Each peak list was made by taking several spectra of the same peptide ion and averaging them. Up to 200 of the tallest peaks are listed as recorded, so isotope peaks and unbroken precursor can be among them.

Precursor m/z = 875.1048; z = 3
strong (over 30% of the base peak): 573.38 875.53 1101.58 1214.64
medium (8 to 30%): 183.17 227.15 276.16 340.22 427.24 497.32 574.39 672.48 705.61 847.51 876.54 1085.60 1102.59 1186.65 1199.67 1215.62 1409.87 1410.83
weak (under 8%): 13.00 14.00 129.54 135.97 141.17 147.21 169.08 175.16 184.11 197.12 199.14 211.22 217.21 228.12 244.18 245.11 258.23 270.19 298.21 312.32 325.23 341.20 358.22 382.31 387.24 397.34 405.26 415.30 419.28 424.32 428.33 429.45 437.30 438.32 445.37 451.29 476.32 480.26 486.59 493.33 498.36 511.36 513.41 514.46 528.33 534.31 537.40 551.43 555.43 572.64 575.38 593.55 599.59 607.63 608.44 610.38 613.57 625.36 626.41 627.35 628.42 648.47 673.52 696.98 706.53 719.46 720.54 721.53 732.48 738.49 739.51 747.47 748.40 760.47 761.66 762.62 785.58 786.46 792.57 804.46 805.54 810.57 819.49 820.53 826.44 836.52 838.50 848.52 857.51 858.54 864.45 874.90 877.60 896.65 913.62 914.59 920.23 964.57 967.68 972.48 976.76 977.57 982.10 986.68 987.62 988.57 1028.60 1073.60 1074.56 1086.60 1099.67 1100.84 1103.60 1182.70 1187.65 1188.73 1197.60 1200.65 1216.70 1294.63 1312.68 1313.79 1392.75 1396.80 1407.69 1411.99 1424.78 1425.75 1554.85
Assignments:
| m/z | ion |
|---|---|
| 147.21 | y1 +K |
| 276.16 | y2 +E |
| 405.26 | y3 +E |
| 476.32 | y4 +A |
| 573.38 | y5 +P |
| 672.48 | y6 +V |
| 785.58 | y7 +L |
| 913.62 | y8 +Q |
| 1028.60 | y9 +D |
| 1085.60 | y10 +G |
| 1199.67 | y11 +N |
| 1312.68 | y12 +I |
| 1409.87 | y13 +P |
| 705.61 | y13^2 |
| 988.57 | y19^2 |
| 419.28 | b3 +DFR |
| 534.31 | b4 +N(deam) |
| 747.47 | b7 +GGV |
| 804.46 | b8 +G |
| 972.48 | b10 +AP |
| 1101.58 | b11 +E |
| 1214.64 | b12 +L |
| 1424.78 | b14 +PI |
| 258.23 | y2-H2O |
| 387.24 | y3-H2O |
| 857.51 | b9-H2O |
| 1186.65 | a12 |
| 574.39 | y5 iso1 |
| 673.52 | y6 iso1 |
| 748.40 | b7 iso1 |
| 805.54 | b8 iso1 |
| 914.59 | y8 iso1 |
| 1086.60 | y10 iso1 |
| 1102.59 | b11 iso1 |
| 1200.65 | y11 iso1 |
| 1215.62 | b12 iso1 |
| 1313.79 | y12 iso1 |
| 1410.83 | y13 iso1 |
| 1425.75 | b14 iso1 |
What it could be:
1) DFRN(deam)GGVGAPELPINGDQLVPAEEK (0.99)
Chemical formula: C114H179N31O40
Calculated monoisotopic mass: 2622.2926 Da
Matched intensity: 47%
Stretches of unproven order: D1-R3, A9-P10

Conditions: Source organism: Zea mays. Peptide fragmentation: HCD. Fragment m/z values are accurate only to about 0.5.